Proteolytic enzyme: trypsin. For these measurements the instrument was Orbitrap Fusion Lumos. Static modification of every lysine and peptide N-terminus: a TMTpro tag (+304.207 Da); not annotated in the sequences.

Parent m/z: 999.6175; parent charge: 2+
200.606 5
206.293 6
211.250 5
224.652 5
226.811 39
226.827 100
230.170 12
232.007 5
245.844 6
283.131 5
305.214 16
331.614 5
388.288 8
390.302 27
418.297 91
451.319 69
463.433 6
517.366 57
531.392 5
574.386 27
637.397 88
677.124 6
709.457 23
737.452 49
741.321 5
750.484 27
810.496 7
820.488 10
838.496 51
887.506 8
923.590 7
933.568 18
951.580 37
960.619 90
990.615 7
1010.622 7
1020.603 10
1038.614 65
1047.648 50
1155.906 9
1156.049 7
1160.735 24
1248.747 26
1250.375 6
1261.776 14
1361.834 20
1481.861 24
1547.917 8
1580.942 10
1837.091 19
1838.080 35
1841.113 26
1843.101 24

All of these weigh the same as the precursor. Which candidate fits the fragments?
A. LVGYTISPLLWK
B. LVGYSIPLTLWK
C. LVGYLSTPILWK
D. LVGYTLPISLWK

LVGYTISPLLWK, labeled A.

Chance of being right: 0.99
Marked peaks: 305.214 cleaved tag, 390.302 a1, 418.297 b1, 451.319 y1, 517.366 b2, 574.386 b3, 637.397 y2, 709.457 a4, 737.452 b4, 750.484 y3, 820.488 b5-18, 838.496 b5, 923.590 a6, 933.568 b6-18, 951.580 b6, 960.619 y5, 990.615 p-18^2, 1010.622 a7, 1020.603 b7-18, 1038.614 b7, 1047.648 y6, 1160.735 y7, 1248.747 b9, 1261.776 y8, 1361.834 b10, 1481.861 y10, 1547.917 b11, 1580.942 y11